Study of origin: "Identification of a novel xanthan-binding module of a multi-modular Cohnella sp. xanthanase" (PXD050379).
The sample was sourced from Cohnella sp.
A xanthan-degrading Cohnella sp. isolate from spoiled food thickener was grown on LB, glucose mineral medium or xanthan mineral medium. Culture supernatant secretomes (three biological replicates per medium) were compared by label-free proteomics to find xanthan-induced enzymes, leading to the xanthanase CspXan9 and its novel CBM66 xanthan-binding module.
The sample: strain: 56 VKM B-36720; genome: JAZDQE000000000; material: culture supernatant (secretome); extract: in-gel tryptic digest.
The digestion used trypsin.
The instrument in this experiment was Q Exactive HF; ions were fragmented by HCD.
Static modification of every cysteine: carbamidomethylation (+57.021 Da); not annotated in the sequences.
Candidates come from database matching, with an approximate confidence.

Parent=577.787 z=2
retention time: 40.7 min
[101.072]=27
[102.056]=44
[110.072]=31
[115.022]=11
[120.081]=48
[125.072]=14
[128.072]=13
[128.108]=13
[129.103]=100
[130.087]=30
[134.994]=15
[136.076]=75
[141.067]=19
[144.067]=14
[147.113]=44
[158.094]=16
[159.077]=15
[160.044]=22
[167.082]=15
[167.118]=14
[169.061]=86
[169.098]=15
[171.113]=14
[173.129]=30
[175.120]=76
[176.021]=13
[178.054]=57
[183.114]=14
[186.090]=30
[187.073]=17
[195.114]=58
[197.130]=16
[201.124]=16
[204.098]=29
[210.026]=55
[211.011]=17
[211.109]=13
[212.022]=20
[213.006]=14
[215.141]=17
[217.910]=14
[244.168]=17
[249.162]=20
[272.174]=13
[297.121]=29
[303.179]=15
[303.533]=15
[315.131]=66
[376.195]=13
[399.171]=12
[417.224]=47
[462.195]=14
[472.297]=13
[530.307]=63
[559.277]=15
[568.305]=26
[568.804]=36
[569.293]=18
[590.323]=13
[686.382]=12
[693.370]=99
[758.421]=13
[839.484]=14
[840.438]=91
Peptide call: (+42.01)-SGQFYINQR
ID confidence: fairly confident, 90%
Modifications: acetylation on the N-terminus | Monoisotopic mass: 1153.5516 Da | Intensity explained: 45% | Protein match: Small ribosomal subunit protein uS2 (rpsB, A0ABT6THJ5) | Stretches of unproven order: S1-G2
Annotated peaks:
693.370,y5+
840.438,y6+
169.061,b2-H2O+
175.120,y1+
136.076,immonium Y
315.131,b3+
530.307,y4+
120.081,immonium F
417.224,y3+
102.056,a1+
186.090,int(GQ)
297.121,b3-H2O+
101.072,immonium Q
187.073,b2+
158.094,y1-NH3+
159.077,a2+
303.179,y2+